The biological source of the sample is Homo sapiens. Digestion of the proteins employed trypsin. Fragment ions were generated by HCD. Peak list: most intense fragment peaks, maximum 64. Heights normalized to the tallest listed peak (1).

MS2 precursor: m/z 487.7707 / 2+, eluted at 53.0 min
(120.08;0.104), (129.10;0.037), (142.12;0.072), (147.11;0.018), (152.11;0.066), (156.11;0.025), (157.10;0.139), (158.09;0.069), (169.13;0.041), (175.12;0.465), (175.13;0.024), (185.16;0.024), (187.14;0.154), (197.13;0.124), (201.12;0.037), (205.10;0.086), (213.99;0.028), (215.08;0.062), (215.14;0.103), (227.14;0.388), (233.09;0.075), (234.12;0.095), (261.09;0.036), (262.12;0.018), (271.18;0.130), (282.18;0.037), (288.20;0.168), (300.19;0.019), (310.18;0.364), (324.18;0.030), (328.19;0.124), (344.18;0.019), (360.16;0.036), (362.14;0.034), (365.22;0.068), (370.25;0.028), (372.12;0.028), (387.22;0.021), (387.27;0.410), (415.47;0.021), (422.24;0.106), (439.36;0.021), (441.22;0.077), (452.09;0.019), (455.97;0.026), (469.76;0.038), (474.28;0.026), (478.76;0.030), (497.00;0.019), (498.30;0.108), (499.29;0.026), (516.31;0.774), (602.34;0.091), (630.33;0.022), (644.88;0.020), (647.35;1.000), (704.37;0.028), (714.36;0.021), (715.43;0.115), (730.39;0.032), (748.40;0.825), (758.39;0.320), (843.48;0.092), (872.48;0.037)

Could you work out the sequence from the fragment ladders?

The precursor has m/z 487.7707 and charge 2+, which gives a neutral mass of 973.527 Da.

y-ion series, C-terminus onward, starting at 19.018 (water plus a proton):
y1 175.12: +156.10 = R
y2 288.20: +113.08 = L/I
y3 387.27: +99.07 = V
y4 516.31: +129.04 = E
y5 647.35: +131.04 = M
y6 748.40: +101.05 = T
Between the last y ion and the whole peptide (MH+): 226.13 = unidentified residues

Here is the b series, read from the N-terminus and starting from a proton (1.007):
b? 227.14: +226.13 = unidentified residues
b? 328.19: +101.05 = T

So far the sequence reads [226.13 Da]TMEVLR, with masses in place of the unread parts. Mass does not tell L from I, so L stands for either.

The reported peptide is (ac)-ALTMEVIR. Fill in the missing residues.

226.13: (ac)-AL, 226.132 by calculation
Total: 973.527 Da calculated, 973.527 Da from the precursor.

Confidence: 99%
What each peak is: y5 at 647.35 | y6 at 748.40 | y4 at 516.31 | y1 at 175.12 | y3 at 387.27 | b2 at 227.14 | b3-H2O at 310.18 | y2 at 288.20 | internal LT-CO at 187.14 | y2-NH3 at 271.18 | b3 at 328.19 | internal LT-H2O at 197.13 | y4-H2O at 498.30 | y7-H2O++ at 422.24 | internal LT at 215.14 | y7-H2O at 843.48 | internal TM-CO at 205.10 | b4-H2O at 441.22 | internal TM at 233.09 | y1-NH3 at 158.09 | internal TM-H2O at 215.08 | internal MEV at 360.16 | internal ME at 261.09 | internal TME at 362.14 | y6-H2O at 730.39 | y5++ at 324.18 | prec-H2O++ at 478.76 | y3-NH3 at 370.25 | y4-NH3 at 499.29 | y5-NH3 at 630.33 | a3 at 300.19